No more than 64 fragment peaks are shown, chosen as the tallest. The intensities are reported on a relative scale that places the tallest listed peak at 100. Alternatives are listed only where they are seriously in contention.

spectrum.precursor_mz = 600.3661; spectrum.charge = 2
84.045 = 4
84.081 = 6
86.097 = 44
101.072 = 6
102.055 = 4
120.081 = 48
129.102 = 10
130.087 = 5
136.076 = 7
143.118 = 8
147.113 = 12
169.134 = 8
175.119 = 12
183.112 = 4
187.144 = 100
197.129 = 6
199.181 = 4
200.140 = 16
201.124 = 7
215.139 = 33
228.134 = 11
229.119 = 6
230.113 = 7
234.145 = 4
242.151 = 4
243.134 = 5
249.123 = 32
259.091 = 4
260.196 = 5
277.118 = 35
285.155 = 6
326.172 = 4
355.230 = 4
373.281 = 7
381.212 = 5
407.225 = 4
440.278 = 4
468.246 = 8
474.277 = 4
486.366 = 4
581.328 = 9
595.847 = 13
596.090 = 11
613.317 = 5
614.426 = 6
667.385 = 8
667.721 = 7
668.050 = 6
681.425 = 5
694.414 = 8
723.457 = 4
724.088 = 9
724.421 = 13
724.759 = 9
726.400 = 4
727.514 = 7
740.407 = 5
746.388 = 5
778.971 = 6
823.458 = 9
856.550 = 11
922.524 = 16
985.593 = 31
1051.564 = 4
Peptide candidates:
1. TLEEIQILLK - very strong
Chemical formula: C55H98N12O17 | Calculated mass: 1198.7173 Da | Error: +0.3 ppm | Intensity explained: 46% | Bonds covered: 8 of 9 | Source protein: Major facilitator superfamily (MFS) profile domain-containing protein (PSYICH_LOCUS3642, A0A9P0G9D2) | Residues: 447-456 | Protein's organism: Psylliodes chrysocephalus | Observed mass: 1198.718 Da | Order taken from the database: T1-L2
Fragment annotation:
84.045 = 4 "imm(E-H2O)"
84.081 = 6 "imm(K-NH3)"
86.097 = 44 "imm(L/I)"
101.072 = 6 "imm(Q)"
102.055 = 4 "imm(E)"
120.081 = 48 "none"
129.102 = 10 "y1-H2O"
130.087 = 5 "y1-NH3"
136.076 = 7 "none"
143.118 = 8 "none"
147.113 = 12 "y1"
169.134 = 8 "none"
175.119 = 12 "none"
183.112 = 4 "none"
187.144 = 100 "a2"
197.129 = 6 "b2-H2O"
199.181 = 4 "none"
200.140 = 16 "none"
201.124 = 7 "none"
215.139 = 33 "b2"
228.134 = 11 "none"
229.119 = 6 "none"
230.113 = 7 "none"
234.145 = 4 "none"
242.151 = 4 "int. IQ"
243.134 = 5 "int. LE"
249.123 = 32 "none"
259.091 = 4 "int. EE"
260.196 = 5 "y2"
277.118 = 35 "none"
285.155 = 6 "none"
326.172 = 4 "b3-H2O"
355.230 = 4 "none"
373.281 = 7 "y3"
381.212 = 5 "none"
407.225 = 4 "none"
440.278 = 4 "none"
468.246 = 8 "none"
474.277 = 4 "none"
486.366 = 4 "y4"
581.328 = 9 "none"
595.847 = 13 "none"
596.090 = 11 "none"
613.317 = 5 "none"
614.426 = 6 "y5"
667.385 = 8 "none"
667.721 = 7 "none"
668.050 = 6 "none"
681.425 = 5 "none"
694.414 = 8 "none"
723.457 = 4 "none"
724.088 = 9 "none"
724.421 = 13 "none"
724.759 = 9 "none"
726.400 = 4 "none"
727.514 = 7 "y6"
740.407 = 5 "none"
746.388 = 5 "none"
778.971 = 6 "none"
823.458 = 9 "none"
856.550 = 11 "y7"
922.524 = 16 "b8-H2O"
985.593 = 31 "y8"
1051.564 = 4 "none"

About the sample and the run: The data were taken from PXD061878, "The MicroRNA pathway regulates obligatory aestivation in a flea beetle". Sampled organism(s): Psylliodes chrysocephalus. Sample conditions: material: whole body, adult females (pool of 4). Protein cleavage by trypsin. These are HCD spectra acquired on Q Exactive.